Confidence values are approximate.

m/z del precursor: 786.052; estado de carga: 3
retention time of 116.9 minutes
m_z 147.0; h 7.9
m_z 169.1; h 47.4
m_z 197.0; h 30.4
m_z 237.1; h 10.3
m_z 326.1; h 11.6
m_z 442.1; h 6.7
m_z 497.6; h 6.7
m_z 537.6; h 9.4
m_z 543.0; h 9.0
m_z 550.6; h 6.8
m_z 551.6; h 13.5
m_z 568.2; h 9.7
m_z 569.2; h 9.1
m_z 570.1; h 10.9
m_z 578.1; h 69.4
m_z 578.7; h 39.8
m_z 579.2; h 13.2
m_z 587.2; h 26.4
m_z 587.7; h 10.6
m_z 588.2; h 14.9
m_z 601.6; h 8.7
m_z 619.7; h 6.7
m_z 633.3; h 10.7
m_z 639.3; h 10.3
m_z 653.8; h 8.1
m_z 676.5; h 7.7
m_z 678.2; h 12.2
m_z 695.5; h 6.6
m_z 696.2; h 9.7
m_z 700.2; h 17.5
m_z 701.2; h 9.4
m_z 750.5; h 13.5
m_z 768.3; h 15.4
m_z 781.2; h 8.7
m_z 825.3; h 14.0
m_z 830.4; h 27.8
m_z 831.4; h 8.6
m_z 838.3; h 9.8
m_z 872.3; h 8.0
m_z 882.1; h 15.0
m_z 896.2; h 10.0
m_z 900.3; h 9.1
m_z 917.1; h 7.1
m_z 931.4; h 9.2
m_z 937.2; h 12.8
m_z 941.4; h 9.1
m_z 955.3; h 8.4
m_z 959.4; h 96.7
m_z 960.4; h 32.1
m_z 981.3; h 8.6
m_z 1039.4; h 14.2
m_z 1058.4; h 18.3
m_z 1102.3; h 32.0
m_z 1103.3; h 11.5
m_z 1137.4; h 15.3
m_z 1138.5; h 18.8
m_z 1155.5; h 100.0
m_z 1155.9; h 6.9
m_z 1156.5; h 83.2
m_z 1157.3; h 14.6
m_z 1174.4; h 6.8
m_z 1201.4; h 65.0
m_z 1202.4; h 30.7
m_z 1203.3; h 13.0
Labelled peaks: 147.0 y1; 551.6 b10 2+; 578.1 y10 2+; 588.2 y5; 601.6 b11 2+; 781.2 b7; 830.4 y7; 831.4 y7 isotope; 882.1 b8; 917.1 y16 2+; 941.4 y8-H2O; 959.4 y8; 960.4 y8 isotope; 981.3 y17-H2O 2+; 1058.4 y9; 1102.3 b10; 1103.3 b10 isotope; 1138.5 y10-NH3; 1155.5 y10; 1201.4 b11; 1202.4 b11 isotope
Candidates: {"FGGDM[Oxidation]KETYGVPVEEIQEAIK": "99%"}
Modifications: oxidation on M5; Formula: C104H162N24O36S; Theoretical neutral mass: 2355.1304 Da; Share of listed intensity explained: 49%; Organism: Cupriavidus necator; Observed mass: 2355.134 Da; Order taken from the database: F1-M5, K6-E7, Y9-G10, E15-I16, Q17-I20

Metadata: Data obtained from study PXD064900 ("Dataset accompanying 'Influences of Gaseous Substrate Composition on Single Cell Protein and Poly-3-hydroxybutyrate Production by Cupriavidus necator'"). The analysed material came from Cupriavidus necator H16. Conditions of this sample: strain: H16 (ATCC 17699); material: cell pellet; medium: defined minimal medium DSM 55 modified. Enzyme: trypsin. Measurements were performed with Orbitrap Fusion Lumos as the instrument. The fragment scans are low resolution (about ±0.5 m/z).